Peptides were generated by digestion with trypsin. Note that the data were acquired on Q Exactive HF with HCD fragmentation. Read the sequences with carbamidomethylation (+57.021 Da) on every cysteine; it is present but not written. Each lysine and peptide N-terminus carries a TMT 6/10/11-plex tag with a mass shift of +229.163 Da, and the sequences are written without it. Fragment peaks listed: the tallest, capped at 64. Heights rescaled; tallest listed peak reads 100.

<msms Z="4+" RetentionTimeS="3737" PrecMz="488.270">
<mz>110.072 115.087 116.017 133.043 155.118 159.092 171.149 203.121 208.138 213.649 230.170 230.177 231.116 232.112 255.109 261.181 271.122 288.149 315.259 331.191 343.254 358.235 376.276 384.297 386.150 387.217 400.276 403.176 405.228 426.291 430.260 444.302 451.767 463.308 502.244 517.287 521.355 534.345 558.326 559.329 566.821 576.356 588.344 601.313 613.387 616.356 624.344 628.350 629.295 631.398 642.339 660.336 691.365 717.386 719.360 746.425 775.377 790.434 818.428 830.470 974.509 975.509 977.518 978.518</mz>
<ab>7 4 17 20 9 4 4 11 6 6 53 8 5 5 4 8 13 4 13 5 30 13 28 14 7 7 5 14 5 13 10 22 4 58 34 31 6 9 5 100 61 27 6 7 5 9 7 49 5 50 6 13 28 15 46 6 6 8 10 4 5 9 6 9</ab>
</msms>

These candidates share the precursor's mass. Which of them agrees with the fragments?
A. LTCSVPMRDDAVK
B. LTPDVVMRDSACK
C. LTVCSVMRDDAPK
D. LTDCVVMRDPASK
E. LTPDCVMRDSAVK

Answer: D
The b and y ion matches total 5 for A, 3 for B, 5 for C, 15 for D and 3 for E.

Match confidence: almost certain, 99%
Ion assignments: y1 (376.28); y2 (463.31); y3 (534.35); y4 (631.40); y5 (746.43); y6 2+ (451.77); y7 2+ (517.29); y8 2+ (566.82); y9 2+ (616.36); b1 (343.25); b2 (444.30); b3 (559.33); b4 (719.36); b5 (818.43); b9 2+ (660.34); y4-H2O (613.39); b2-H2O (426.29); a1 (315.26); a4 (691.37); a5 (790.43); internal VM-CO (203.12); internal VM (231.12); internal MR (288.15); internal VMR (387.22); internal MRD (403.18); internal VMRD (502.24); imm. C(cam) (133.04); tag ion (230.17)